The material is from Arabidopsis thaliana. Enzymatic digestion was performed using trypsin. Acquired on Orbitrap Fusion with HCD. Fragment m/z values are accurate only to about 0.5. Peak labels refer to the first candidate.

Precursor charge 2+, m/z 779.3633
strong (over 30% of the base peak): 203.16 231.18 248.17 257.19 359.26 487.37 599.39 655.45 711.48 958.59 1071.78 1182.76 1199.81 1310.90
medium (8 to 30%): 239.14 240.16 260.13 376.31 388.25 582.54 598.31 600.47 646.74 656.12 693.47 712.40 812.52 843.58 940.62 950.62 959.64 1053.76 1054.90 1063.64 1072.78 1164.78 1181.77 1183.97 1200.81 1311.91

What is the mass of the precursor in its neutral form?
The calculation (m/z − 1.00728) × 2 returns 1556.712 Da.

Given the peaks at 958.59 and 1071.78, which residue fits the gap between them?
The match is leucine or isoleucine (L/I): gap 113.19, residue mass 113.08.

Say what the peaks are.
{"y2": 248.17, "y5": 599.39, "y7": 843.58, "y8": 958.59, "y9": 1071.78, "y10": 1199.81, "b2": 231.18, "b3": 359.26, "b4": 487.37, "b11": 1310.90, "y8-H2O": 940.62, "y9-H2O": 1053.76, "y10-H2O": 1181.77, "b5-H2O": 582.54, "a2": 203.16, "y9 isotope": 1072.78, "y10 isotope": 1200.81, "b11 isotope": 1311.91}

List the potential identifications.
VMQQIDEDHTLTQ, confident

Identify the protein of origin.
Coatomer subunit epsilon-1 (At1g30630, Q9SA78), residues 161 to 173 (shared; other genes: 3).

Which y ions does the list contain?
y2, y5, y7, y8, y9 and y10.